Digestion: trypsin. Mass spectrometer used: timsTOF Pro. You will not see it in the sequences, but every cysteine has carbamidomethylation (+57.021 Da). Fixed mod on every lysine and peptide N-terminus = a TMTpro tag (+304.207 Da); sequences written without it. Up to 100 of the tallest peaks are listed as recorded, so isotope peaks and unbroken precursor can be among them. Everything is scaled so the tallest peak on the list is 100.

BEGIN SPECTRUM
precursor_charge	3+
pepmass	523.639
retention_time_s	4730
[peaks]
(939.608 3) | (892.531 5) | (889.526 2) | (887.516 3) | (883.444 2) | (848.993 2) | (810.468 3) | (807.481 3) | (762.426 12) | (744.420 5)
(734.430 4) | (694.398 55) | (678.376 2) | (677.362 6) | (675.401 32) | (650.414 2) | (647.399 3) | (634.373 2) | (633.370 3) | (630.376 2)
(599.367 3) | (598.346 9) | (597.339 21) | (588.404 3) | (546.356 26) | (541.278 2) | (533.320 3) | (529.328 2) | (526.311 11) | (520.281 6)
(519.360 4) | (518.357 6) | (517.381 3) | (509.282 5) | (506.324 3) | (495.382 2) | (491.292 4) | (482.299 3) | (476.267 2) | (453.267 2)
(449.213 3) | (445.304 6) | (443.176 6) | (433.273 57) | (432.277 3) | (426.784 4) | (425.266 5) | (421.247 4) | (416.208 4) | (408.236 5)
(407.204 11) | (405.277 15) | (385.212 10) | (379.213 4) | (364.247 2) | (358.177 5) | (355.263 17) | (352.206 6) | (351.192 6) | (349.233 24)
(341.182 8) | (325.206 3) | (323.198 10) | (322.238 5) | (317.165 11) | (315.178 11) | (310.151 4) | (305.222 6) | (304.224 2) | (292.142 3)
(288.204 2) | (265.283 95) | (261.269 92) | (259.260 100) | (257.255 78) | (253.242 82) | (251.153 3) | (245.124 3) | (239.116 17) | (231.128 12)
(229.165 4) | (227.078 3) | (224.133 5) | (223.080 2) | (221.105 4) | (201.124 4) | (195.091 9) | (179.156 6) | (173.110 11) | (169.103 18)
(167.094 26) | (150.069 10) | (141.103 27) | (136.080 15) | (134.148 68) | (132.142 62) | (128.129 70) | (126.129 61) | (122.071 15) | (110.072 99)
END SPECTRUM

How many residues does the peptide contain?
11 amino acid residues.

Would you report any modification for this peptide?
No, there is none to report.

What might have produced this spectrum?
1) QLESLPATHIR - 99%

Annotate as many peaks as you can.
imm(H) (110.072) | reporter (126.129) | reporter (128.129) | reporter (132.142) | reporter (134.148) | y2 (288.204) | internal-ATH-H2O (292.142) | internal-ATH (310.151) | a1 (405.277) | internal-PATH (407.204) | y3-NH3 (408.236) | y3 (425.266) | b1 (433.273) | y4-NH3 (509.282) | a2 (518.357) | a2 M+1 (519.360) | y4 (526.311) | b2-NH3 (529.328) | b2 (546.356) | y5 (597.339) | y5 M+1 (598.346) | a3 (647.399) | b3 (675.401) | y6-NH3 (677.362) | y6 (694.398) | b4-H2O (744.420) | b4 (762.426) | y7 (807.481)

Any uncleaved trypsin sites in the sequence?
No missed cleavages.

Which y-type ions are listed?
y2, y3, y4, y5, y6 and y7.

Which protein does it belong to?
Metastasis-associated protein MTA1 (H671_5g13727, A0A061I3P8), residues 223 to 233 (other genes whose proteins hold it: 1).